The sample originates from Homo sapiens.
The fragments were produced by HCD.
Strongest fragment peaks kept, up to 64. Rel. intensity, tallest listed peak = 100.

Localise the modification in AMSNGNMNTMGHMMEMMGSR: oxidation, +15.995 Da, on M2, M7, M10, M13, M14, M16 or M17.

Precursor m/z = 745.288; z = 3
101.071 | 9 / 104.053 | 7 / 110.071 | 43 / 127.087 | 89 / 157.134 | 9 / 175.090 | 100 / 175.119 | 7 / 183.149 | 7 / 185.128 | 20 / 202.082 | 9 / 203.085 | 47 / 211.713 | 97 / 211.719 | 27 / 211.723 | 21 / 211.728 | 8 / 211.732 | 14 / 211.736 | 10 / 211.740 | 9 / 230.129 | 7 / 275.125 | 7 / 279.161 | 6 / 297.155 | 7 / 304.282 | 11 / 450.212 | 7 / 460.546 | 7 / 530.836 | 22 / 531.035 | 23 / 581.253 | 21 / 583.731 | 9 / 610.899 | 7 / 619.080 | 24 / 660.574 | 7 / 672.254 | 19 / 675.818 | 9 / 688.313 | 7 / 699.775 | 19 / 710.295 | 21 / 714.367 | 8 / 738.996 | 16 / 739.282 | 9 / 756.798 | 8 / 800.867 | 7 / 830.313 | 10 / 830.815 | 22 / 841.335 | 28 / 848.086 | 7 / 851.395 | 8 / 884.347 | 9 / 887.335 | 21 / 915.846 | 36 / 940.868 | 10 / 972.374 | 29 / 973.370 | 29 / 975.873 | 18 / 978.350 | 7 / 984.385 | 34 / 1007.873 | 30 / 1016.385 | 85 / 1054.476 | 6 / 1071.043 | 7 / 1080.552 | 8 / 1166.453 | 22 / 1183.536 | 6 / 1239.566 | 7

The modification is on M7: AMSNGNM[Oxidation]NTMGHMMEMMGSR. Agreement with y12++ at 699.775 and y13++ at 756.798 is found for M7 but not for M10. The ion evidence from b2 at 203.085, y16++ at 915.846 and y18++ at 1016.385 matches a modified M7 and not a modification on M2. Ion evidence (y12++ at 699.775, y8 at 972.374 and y10 at 1166.453) fits M7, not M13.

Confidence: 0.98
Marked peaks:
* 175.12 = y1 +R
* 450.21 = y4 +MGS
* 581.25 = y5 +M
* 710.30 = y6 +E
* 841.34 = y7 +M
* 972.37 = y8 +M
* 1166.45 = y10 +GH
* 583.73 = y10++
* 699.78 = y12++ +TM
* 756.80 = y13++ +N
* 830.31 = y14++ +M[Oxidation]
* 887.34 = y15++ +N
* 915.85 = y16++ +G
* 1016.39 = y18++ +SN
* 203.09 = b2 +AM
* 984.39 = y18-CH4SO++
* 1007.87 = y18-NH3++
* 175.09 = a2
* 739.28 = prec-H2O+++
* 202.08 = internal-SN
* 104.05 = Imm-M
* 110.07 = Imm-H
* 973.37 = y8 isotope